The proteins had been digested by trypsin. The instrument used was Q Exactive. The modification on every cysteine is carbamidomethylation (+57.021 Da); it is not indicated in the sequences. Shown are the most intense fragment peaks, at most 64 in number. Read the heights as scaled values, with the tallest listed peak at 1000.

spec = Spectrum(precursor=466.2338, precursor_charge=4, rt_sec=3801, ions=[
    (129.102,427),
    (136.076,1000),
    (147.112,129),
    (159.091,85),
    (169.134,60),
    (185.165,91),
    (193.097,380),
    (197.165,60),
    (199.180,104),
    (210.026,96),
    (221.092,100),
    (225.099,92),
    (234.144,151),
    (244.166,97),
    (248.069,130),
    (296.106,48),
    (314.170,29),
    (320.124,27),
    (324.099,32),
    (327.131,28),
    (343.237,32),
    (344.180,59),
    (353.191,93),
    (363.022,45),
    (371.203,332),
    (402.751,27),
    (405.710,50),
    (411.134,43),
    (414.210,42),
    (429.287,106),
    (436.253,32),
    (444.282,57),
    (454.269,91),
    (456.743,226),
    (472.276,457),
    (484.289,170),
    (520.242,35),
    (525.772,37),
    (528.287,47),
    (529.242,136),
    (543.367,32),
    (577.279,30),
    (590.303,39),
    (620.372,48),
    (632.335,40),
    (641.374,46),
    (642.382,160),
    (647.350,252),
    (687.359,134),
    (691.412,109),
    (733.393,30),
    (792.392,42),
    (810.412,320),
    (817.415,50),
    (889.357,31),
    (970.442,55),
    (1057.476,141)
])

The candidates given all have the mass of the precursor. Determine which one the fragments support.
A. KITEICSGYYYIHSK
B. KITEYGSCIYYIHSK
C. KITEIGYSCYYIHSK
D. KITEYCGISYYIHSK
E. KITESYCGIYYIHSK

Best fit: C
b and y ions that find a matching peak: 9 for A, 9 for B, 13 for C, 9 for D and 9 for E.

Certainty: confident
Peak identities: y(1) +K = 147.112, y(2) +S = 234.144, y(3) +H = 371.203, y(4) +I = 484.289, y(5) +Y = 647.350, y(6) +Y = 810.412, y(6) 2+ = 405.710, y(7) +C = 970.442, y(8) +S = 1057.476, y(8) 2+ = 529.242, b(3) +KIT = 343.237, b(4) +E = 472.276, b(6) +IG = 642.382, y(1)-H2O = 129.102, y(3)-H2O = 353.191, b(4)-H2O = 454.269, a(4) = 444.282, int. GY-CO = 193.097, int. GY = 221.092, int. HS = 225.099, int. SC = 248.069, int. CY-CO = 296.106, int. CY = 324.099, int. YY = 327.131, int. ITE = 344.180, int. YSC = 411.134, int. YIH = 414.210, int. YYIH = 577.279, Imm-Y = 136.076